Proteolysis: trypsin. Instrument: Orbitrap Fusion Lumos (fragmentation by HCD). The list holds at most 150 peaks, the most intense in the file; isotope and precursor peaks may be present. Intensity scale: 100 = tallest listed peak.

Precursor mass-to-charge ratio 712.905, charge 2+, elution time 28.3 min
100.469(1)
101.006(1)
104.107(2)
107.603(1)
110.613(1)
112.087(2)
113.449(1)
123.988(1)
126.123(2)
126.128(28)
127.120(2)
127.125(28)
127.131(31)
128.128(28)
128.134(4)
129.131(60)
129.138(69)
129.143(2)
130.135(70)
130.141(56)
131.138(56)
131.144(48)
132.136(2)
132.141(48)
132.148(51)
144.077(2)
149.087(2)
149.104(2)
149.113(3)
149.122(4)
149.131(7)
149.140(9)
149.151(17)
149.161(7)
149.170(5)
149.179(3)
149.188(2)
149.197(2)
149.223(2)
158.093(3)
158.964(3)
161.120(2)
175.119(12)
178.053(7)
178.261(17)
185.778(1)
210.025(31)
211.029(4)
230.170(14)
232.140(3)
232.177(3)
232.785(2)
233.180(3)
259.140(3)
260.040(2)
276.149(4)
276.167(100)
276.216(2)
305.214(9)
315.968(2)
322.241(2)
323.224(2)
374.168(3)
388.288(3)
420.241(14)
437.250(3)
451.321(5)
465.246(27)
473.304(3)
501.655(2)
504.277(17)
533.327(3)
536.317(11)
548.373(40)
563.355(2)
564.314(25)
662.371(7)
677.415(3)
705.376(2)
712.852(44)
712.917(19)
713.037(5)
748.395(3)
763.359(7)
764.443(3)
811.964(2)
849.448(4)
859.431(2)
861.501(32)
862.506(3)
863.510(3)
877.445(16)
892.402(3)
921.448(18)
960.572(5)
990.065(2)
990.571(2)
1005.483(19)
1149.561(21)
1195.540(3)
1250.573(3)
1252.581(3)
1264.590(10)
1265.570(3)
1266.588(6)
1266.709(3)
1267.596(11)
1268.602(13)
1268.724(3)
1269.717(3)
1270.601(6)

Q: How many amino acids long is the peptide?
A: 7 residues in total.

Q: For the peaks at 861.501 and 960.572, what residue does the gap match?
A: The distance between the peaks is 99.071, which fits the residue mass of valine (V), 99.068.

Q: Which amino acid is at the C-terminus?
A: K = lysine.

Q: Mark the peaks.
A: 126.123: tag reporter, 126.128: tag reporter, 127.120: tag reporter, 127.125: tag reporter, 127.131: tag reporter, 128.128: tag reporter, 128.134: tag reporter, 129.131: tag reporter, 129.138: tag reporter, 129.143: tag reporter, 130.135: tag reporter, 130.141: tag reporter, 131.138: tag reporter, 131.144: tag reporter, 132.136: tag reporter, 132.141: tag reporter, 132.148: tag reporter, 305.214: intact tag, 437.250: a1, 451.321: y1, 465.246: b1, 536.317: a2, 548.373: y2, 564.314: b2, 677.415: y3, 748.395: b4, 764.443: y4, 849.448: a5, 859.431: b5-H2O, 861.501: y5, 862.506: y5 M+1, 863.510: y5 M+2, 877.445: b5, 960.572: y6

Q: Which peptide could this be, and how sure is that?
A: [TMTpro]-C[Carbamidomethyl]VPSEPK[TMTpro] - 0.99
Another precursor seems to contribute: [TMTpro]-DLEGSDIDTR/2 at m/z 712.87, with 175.119: y1, 276.167: y2, 504.277: y4, 533.327: b2, 662.371: b3, 763.359: y7, 892.402: y8, 921.448: b6, 1005.483: y9, 1149.561: b8